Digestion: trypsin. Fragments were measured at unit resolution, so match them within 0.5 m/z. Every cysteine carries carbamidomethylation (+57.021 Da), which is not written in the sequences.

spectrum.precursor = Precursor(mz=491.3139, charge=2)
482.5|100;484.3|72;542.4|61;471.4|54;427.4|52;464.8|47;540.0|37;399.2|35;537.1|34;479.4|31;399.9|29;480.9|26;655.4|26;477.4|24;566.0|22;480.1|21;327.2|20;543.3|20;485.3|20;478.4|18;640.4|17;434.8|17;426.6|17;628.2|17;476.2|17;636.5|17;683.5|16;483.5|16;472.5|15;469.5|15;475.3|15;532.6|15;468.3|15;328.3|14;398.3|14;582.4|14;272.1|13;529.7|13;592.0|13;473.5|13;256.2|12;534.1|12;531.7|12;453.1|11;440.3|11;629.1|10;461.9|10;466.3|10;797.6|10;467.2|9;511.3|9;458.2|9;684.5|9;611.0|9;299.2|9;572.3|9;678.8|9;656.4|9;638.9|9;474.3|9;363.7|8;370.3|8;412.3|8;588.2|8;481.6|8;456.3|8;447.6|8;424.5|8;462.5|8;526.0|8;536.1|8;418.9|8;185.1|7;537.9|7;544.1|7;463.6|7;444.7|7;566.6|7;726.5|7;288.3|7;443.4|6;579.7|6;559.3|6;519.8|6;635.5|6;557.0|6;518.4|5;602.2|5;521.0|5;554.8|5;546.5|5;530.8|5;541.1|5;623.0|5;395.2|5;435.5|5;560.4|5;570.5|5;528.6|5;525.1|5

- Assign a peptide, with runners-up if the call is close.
  LAAAIAAKPR
Confidence in the match: 99%

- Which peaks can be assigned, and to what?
  b2 (185.1) | b3 (256.2) | y2 (272.1) | a4 (299.2) | b4 (327.2) | y8²⁺ (399.2) | b5 (440.3) | y4 (471.4) | y4 M+1 (472.5) | prec-H2O²⁺ (482.5) | b6 (511.3) | y5 (542.4) | y5 M+1 (543.3) | b7 (582.4) | y6 (655.4) | y6 M+1 (656.4) | y7 (726.5) | y8 (797.6)

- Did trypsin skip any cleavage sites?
  There are none.